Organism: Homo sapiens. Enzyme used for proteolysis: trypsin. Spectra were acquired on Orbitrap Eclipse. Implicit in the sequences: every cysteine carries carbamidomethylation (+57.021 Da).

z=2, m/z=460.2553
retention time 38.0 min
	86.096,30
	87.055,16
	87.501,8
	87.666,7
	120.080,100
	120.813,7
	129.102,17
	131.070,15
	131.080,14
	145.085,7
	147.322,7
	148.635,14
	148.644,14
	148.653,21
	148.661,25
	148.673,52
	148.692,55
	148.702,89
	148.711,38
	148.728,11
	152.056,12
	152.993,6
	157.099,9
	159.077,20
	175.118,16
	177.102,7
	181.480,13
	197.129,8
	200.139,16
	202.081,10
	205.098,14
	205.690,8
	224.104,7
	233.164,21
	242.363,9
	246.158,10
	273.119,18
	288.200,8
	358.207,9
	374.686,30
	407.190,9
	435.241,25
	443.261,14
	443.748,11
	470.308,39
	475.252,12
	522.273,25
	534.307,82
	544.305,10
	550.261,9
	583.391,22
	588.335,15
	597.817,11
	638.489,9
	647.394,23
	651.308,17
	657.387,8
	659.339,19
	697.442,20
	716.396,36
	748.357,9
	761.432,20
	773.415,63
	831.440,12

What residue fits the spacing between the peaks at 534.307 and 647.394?
The peaks are 113.087 apart, matching leucine or isoleucine (L/I) with residue mass 113.084.

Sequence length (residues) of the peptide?
8 residues.

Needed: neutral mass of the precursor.
918.496 Da. Working: subtract the proton mass 1.00728 from the m/z, then multiply by 2.

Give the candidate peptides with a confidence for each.
ASNIVM[Oxidation]LR
Posterior probability: 0.99

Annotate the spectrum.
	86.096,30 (imm L/I)
	87.055,16 (imm N)
	87.501,8 (?)
	87.666,7 (?)
	120.080,100 (?)
	120.813,7 (?)
	129.102,17 (?)
	131.070,15 (?)
	131.080,14 (a2)
	145.085,7 (?)
	147.322,7 (?)
	148.635,14 (?)
	148.644,14 (?)
	148.653,21 (?)
	148.661,25 (?)
	148.673,52 (?)
	148.692,55 (?)
	148.702,89 (?)
	148.711,38 (?)
	148.728,11 (?)
	152.056,12 (?)
	152.993,6 (?)
	157.099,9 (?)
	159.077,20 (b2)
	175.118,16 (y1)
	177.102,7 (?)
	181.480,13 (?)
	197.129,8 (?)
	200.139,16 (?)
	202.081,10 (?)
	205.098,14 (?)
	205.690,8 (?)
	224.104,7 (?)
	233.164,21 (?)
	242.363,9 (?)
	246.158,10 (?)
	273.119,18 (b3)
	288.200,8 (y2)
	358.207,9 (?)
	374.686,30 (?)
	407.190,9 (?)
	435.241,25 (y3)
	443.261,14 (?)
	443.748,11 (?)
	470.308,39 (y4-CH4SO)
	475.252,12 (?)
	522.273,25 (?)
	534.307,82 (y4)
	544.305,10 (?)
	550.261,9 (?)
	583.391,22 (y5-CH4SO)
	588.335,15 (?)
	597.817,11 (?)
	638.489,9 (?)
	647.394,23 (y5)
	651.308,17 (?)
	657.387,8 (?)
	659.339,19 (?)
	697.442,20 (?)
	716.396,36 (?)
	748.357,9 (?)
	761.432,20 (y6)
	773.415,63 (?)
	831.440,12 (y7-NH3)
Probably co-isolated: FGGALDAAAK [z=2] - b2 205.098, y5 475.252, y6 588.335, y8 716.396, y9 773.415